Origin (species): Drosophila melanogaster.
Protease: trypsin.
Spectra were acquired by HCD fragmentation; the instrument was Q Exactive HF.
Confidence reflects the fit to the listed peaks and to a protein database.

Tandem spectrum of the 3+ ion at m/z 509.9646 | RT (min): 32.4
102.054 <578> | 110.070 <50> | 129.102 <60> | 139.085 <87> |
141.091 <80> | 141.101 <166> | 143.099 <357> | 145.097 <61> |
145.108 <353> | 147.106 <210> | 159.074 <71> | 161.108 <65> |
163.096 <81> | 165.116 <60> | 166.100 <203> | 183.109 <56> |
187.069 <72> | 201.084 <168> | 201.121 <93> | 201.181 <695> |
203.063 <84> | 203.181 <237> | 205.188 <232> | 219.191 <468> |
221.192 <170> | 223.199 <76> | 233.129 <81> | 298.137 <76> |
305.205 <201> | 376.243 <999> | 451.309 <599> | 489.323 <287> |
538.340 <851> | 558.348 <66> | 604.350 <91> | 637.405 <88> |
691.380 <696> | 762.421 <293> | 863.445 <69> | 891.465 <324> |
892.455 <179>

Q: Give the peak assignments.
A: 451.31 -> y1, 538.34 -> y2, 637.41 -> y3, 376.24 -> b1, 489.32 -> b2, 691.38 -> b4, 762.42 -> b5, 891.47 -> b6, 558.35 -> b3-H2O, 102.05 -> imm(E), 305.21 -> cleaved tag

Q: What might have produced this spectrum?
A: [iTRAQ8plex]-ALSDAEVSK[iTRAQ8plex] - 99%

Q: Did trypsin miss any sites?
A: There are none.

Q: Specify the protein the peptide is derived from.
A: Heat shock 70 kDa protein cognate 5 (Hsc70-5, P29845), residues 369 to 377.

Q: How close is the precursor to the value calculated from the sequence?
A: m/z calculated: 509.9661. Resulting error: -3.0 ppm.